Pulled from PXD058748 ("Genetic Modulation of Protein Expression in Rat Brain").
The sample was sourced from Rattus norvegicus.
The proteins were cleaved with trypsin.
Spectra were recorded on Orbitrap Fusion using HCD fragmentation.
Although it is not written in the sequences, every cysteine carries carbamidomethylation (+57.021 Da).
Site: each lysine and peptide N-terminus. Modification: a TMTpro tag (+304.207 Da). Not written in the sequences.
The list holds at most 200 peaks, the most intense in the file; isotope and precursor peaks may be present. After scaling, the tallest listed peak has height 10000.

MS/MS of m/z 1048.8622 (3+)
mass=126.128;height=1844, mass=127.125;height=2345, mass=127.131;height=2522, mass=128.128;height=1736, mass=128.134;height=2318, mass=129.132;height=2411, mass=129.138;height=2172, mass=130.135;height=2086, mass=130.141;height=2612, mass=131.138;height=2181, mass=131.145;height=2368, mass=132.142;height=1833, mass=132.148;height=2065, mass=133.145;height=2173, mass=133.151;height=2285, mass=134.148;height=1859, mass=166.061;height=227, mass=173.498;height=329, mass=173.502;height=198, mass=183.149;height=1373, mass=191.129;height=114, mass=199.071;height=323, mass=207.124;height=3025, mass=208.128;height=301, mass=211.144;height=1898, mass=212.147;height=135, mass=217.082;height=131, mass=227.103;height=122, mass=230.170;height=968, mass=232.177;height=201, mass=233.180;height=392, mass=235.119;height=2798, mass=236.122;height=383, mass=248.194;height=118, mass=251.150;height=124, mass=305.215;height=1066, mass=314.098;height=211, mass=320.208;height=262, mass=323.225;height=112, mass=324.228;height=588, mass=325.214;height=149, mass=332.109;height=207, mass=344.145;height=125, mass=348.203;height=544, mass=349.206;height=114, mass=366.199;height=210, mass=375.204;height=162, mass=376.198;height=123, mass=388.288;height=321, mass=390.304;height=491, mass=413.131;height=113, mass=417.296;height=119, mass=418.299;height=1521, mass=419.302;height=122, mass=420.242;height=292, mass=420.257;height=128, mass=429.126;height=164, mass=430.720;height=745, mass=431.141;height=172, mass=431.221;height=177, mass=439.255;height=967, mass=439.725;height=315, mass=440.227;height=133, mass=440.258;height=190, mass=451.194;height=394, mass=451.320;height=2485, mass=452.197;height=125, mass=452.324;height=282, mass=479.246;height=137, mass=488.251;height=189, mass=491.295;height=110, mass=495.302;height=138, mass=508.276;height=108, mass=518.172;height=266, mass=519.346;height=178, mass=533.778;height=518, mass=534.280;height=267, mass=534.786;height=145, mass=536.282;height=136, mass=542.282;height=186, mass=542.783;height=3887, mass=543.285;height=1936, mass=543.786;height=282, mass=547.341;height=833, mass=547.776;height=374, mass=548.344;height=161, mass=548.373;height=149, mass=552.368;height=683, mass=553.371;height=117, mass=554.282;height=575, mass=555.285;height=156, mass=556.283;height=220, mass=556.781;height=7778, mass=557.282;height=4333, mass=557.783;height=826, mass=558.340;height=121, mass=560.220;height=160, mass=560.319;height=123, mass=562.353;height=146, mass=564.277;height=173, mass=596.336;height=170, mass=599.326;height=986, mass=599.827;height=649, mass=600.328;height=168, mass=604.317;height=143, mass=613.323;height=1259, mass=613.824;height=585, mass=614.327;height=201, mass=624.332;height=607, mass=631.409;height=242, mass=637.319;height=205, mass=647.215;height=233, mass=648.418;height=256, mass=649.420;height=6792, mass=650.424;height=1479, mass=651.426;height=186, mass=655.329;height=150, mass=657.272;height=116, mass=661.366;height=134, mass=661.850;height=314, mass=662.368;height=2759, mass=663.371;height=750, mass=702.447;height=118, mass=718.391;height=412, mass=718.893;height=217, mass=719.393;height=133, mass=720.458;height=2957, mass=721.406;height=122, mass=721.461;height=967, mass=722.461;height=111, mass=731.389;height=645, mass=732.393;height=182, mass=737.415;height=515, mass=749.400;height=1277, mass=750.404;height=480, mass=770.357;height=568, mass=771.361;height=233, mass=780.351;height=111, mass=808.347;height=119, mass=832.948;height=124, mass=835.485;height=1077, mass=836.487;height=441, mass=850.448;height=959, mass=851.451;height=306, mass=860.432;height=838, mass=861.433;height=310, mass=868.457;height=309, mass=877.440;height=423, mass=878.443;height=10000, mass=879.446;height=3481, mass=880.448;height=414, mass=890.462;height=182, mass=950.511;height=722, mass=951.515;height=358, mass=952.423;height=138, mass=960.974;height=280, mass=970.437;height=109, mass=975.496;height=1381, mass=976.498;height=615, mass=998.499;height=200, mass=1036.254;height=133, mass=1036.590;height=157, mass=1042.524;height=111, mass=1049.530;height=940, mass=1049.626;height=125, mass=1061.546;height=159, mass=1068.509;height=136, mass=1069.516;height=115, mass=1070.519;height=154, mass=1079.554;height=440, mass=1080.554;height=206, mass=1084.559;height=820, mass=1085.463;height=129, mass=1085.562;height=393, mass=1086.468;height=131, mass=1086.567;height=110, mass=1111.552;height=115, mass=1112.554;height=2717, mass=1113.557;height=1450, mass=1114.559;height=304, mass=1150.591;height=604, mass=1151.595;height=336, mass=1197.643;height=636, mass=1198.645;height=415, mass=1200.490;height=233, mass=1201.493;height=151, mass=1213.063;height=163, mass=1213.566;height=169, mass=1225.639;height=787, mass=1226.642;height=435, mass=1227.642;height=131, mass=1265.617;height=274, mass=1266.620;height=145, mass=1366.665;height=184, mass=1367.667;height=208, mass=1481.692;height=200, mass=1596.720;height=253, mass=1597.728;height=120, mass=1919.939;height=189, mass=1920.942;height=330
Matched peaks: 451.320 (y1), 552.368 (y2), 649.420 (y3), 325.214 (y3²⁺), 720.458 (y4), 835.485 (y5), 950.511 (y6), 1079.554 (y7), 1150.591 (y8), 1265.617 (y9), 1366.665 (y10), 1481.692 (y11), 1596.720 (y12), 1919.939 (y15), 418.299 (b1), 547.341 (b2), 662.368 (b3), 749.400 (b4), 878.443 (b5), 975.496 (b6), 1112.554 (b7), 556.781 (b7²⁺), 1225.639 (b8), 613.323 (b8²⁺), 661.850 (b9²⁺), 718.391 (b10²⁺), 1213.063 (b19²⁺), 631.409 (y3-H2O), 702.447 (y4-H2O), 1061.546 (y7-H2O), 731.389 (b4-H2O), 860.432 (b5-H2O), 547.776 (b7-H2O²⁺), 604.317 (b8-H2O²⁺), 390.304 (a1), 519.346 (a2), 721.406 (a4), 850.448 (a5), 1084.559 (a7), 1197.643 (a8), 183.149 (internal IP-CO), 199.071 (internal SE-H2O), 207.124 (internal PH-CO), 211.144 (internal IP), 217.082 (internal SE), 227.103 (internal EP), 235.119 (internal PH), 251.150 (internal HI), 314.098 (internal EDS-H2O), 324.228 (internal IPL), 332.109 (internal EDS), 344.145 (internal IDD), 348.203 (internal PHI), 431.141 (internal DAED), 439.255 (internal PLID), 451.194 (internal SEPH), 554.282 (internal PLIDD), 558.340 (internal PHIPL), 655.329 (internal PLIDDT), 305.215 (whole tag), 126.128 (tag reporter), 127.125 (tag reporter), 127.131 (tag reporter), 128.128 (tag reporter), 128.134 (tag reporter), 129.132 (tag reporter), 129.138 (tag reporter), 130.135 (tag reporter), 130.141 (tag reporter), 131.138 (tag reporter), 131.145 (tag reporter), 132.142 (tag reporter), 132.148 (tag reporter), 133.145 (tag reporter), 133.151 (tag reporter), 134.148 (tag reporter), 208.128 (internal PH-CO iso1), 212.147 (internal IP iso1), 236.122 (internal PH iso1), 349.206 (internal PHI iso1), 419.302 (b1 iso1), 440.258 (internal PLID iso1), 452.197 (internal SEPH iso1), 452.324 (y1 iso1), 548.344 (b2 iso1), 553.371 (y2 iso1), 555.285 (internal PLIDD iso1), 557.282 (b7²⁺ iso1), 557.783 (b7²⁺ iso2), 613.824 (b8²⁺ iso1), 614.327 (b8²⁺ iso2), 650.424 (y3 iso1), 651.426 (y3 iso2), 663.371 (b3 iso1), 718.893 (b10²⁺ iso1), 719.393 (b10²⁺ iso2), 721.461 (y4 iso1), 722.461 (y4 iso2), 732.393 (b4-H2O iso1), 750.404 (b4 iso1), 836.487 (y5 iso1), 851.451 (a5 iso1), 861.433 (b5-H2O iso1), 879.446 (b5 iso1), 880.448 (b5 iso2), 951.515 (y6 iso1), 976.498 (b6 iso1), 1080.554 (y7 iso1), 1085.562 (a7 iso1), 1086.567 (a7 iso2), 1113.557 (b7 iso1), 1114.559 (b7 iso2), 1151.595 (y8 iso1), 1198.645 (a8 iso1), 1213.566 (b19²⁺ iso1), 1226.642 (b8 iso1), 1227.642 (b8 iso2), 1266.620 (y9 iso1), 1367.667 (y10 iso1), 1597.728 (y12 iso1), 1920.942 (y15 iso1)
Candidate peptides: {"IEDSEPHIPLIDDTDAEDDAPTK": "99%"}
PTMs: only the fixed ones
Precursor error: +0.1 ppm
Share of listed intensity explained: 84%
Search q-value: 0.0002
Protein's organism: Rattus norvegicus